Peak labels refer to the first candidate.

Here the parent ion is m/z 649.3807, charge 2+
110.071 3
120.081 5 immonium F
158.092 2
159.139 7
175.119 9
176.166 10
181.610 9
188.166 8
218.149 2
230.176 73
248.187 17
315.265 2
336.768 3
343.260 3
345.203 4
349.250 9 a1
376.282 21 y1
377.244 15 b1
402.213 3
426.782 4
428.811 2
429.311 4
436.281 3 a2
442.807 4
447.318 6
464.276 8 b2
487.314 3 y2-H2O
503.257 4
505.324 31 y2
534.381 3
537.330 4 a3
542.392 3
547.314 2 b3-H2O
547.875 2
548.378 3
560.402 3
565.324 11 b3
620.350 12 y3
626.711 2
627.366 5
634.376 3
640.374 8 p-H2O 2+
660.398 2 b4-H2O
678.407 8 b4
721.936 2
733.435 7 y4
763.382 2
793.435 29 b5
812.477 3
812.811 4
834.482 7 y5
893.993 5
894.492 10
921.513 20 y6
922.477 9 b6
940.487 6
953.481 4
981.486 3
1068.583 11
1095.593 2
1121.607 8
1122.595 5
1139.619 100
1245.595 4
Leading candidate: (tmt)-FSTIDEK(tmt)
Confidence in the match: 0.99
Modifications: a TMT 6/10/11-plex tag on the N-terminus and a TMT 6/10/11-plex tag on K7
Formula: C53[13C]8H98N10[15N]2O18
Calculated monoisotopic mass: 1296.7331 Da
Bond coverage: 6 of 6
Observed mass: 1296.747 Da

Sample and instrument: The material is from Escherichia coli. Sample details: strain: DH5-alpha; material: cell lysate digest; medium: LB broth. Protein digestion was performed with trypsin. The instrument was Orbitrap Fusion, and the fragmentation method was HCD.